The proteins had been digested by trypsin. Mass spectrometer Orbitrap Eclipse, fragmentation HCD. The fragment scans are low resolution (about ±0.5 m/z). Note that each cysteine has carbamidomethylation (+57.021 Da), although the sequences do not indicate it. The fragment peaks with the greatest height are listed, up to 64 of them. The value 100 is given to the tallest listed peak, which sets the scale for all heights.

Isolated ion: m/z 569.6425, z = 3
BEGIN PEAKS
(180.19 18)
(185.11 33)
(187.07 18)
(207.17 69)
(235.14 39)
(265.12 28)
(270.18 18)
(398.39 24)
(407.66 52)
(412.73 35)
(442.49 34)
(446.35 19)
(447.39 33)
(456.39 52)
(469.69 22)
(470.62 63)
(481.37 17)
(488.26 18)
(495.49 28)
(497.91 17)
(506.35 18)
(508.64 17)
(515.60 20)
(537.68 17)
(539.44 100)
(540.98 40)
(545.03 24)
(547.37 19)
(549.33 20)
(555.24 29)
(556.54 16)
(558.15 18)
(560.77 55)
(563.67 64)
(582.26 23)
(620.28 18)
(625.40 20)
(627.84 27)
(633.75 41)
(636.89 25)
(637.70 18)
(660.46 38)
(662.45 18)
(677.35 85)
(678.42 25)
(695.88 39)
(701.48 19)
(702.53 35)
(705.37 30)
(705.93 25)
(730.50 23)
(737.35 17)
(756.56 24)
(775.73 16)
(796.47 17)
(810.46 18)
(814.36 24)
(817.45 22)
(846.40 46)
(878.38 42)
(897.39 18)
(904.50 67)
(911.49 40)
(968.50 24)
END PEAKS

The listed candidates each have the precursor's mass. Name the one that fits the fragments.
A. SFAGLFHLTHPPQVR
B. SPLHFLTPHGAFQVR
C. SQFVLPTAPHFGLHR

B, which is SPLHFLTPHGAFQVR. Matching the b and y ions to the spectrum gives 5 for A, 19 for B and 2 for C.

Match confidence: almost certain, 99%
Peaks accounted for:
185.11: b2
270.18: a3
407.66: y7^2
447.39: b8^2
456.39: y8^2
470.62: y12^3
540.98: y14^3
549.33: y4
582.26: b5
620.28: y5
636.89: y11^2
677.35: y6
678.42: y6 iso1
705.37: y12^2
796.47: b7
810.46: y14^2
814.36: y7
911.49: y8